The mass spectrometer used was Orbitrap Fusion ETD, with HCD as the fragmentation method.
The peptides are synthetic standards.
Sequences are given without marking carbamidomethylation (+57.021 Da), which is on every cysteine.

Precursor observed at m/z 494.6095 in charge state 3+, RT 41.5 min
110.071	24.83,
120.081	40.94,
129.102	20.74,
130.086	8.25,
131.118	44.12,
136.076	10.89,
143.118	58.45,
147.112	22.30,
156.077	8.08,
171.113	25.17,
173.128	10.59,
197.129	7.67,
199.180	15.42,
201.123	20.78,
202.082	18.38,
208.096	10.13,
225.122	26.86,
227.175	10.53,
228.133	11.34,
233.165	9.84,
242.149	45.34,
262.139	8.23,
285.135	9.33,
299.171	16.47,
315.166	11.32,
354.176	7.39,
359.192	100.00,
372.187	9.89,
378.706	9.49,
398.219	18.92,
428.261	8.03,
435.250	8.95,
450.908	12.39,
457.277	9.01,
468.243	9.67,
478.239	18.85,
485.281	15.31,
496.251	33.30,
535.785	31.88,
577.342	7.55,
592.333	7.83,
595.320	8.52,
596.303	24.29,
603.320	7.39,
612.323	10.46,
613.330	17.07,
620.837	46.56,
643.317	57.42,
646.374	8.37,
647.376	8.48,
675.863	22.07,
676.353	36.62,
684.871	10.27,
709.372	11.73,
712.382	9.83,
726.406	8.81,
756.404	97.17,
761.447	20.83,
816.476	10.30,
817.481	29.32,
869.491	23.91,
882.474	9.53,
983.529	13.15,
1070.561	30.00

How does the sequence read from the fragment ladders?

From precursor m/z 494.6095 and charge 3+, the neutral mass comes to 1480.807 Da.

y ions: C-terminus first, starting mass water plus a proton (19.018):
y1 147.112: +128.094 = K
y2 262.139: +115.027 = D
y3 359.192: +97.053 = P
y4 496.251: +137.059 = H
y5 643.317: +147.066 = F
y6 756.404: +113.087 = L/I
y7 869.491: +113.087 = L/I
y8 983.529: +114.038 = N
y9 1070.561: +87.032 = S
Difference between MH+ and the last y ion: 411.25 = a gap, not read here

The b series is read from the N-terminus and starts from a proton (1.007):
b2 242.149: +241.142 = a gap, perhaps L/I + Q
b3 299.171: +57.022 = G
b(n) 613.330: +314.159 = a gap, perhaps K + W

From b 299.171, y 1070.561 and the neutral mass: 113.09 = L/I

From these steps alone: (241.142 Da)GLSNLLFHPDK. Leu and Ile weigh the same, so both are written L.

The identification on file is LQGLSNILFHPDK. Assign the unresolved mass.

LQ accounts for the 241.142 gap (calc. 241.143).
Whole peptide: calculated 1480.804 Da, measured 1480.807.

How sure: 99%
Identified fragments: Imm-H = 110.071, Imm-F = 120.081, y_1-18 = 129.102, y_1-17 = 130.086, int GL-28 = 143.118, y_1 = 147.112, int GL = 171.113, int LS-28 = 173.128, int IL-28 = 199.180, int LS = 201.123, int SN = 202.082, b_2-17 = 225.122, int IL = 227.175, int NI = 228.133, b_2 = 242.149, y_2 = 262.139, int FH = 285.135, b_3 = 299.171, int LSN = 315.166, y_3 = 359.192, int GLSN = 372.187, y_6^2 = 378.706, int LFH = 398.219, y_7^2 = 435.250, y_4-18 = 478.239, y_4 = 496.251, y_9^2 = 535.785, y_10^2 = 592.333, b_6-18 = 595.320, b_6-17 = 596.303, y_11-17^2 = 612.323, b_6 = 613.330, y_11^2 = 620.837, y_5 = 643.317, y_12-18^2 = 675.863, y_12-17^2 = 676.353, y_12^2 = 684.871, y_6 = 756.404, y_7 = 869.491, y_8 = 983.529, y_9 = 1070.561